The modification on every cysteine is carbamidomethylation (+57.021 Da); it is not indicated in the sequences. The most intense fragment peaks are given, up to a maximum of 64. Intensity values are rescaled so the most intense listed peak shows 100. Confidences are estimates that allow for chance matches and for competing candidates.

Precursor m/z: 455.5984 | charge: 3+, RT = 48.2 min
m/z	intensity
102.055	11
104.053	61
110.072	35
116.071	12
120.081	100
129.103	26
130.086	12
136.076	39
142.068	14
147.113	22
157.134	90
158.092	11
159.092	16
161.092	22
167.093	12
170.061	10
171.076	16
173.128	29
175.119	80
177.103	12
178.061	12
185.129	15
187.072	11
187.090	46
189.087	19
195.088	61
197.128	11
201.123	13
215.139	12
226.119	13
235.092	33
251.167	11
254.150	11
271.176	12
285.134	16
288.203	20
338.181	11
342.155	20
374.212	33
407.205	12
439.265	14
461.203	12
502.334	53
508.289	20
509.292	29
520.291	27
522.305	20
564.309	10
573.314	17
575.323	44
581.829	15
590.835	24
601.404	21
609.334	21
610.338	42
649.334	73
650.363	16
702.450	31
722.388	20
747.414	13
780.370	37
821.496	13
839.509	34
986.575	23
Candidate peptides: {"ALGHFHTVTLLR": "99%"}
Modifications: none
Chemical formula: C63H101N19O15
Calculated mass: 1363.7725 Da
Precursor mass error: +0.7 ppm
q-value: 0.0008
Protein's organism: Homo sapiens
Specificity: one end was not made by the enzyme
Residues the ladder does not order: A1-L2, G3-H4, T9-L10
Interpreted peaks:
110.072: immonium H
120.081: immonium F
157.134: a2
158.092: y1-NH3
175.119: y1
185.129: b2
271.176: y2-NH3
288.203: y2
338.181: int. HTV
342.155: int. GHF
502.334: y4
581.829: y10-H2O^2+
590.835: y10^2+
601.404: y5
702.450: y6
821.496: y7-H2O
839.509: y7
986.575: y8

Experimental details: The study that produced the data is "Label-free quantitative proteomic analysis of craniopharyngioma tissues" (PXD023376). The material is from Homo sapiens. Digestion enzyme: trypsin. Peptides were fragmented with HCD and the spectra were recorded on Q Exactive Plus.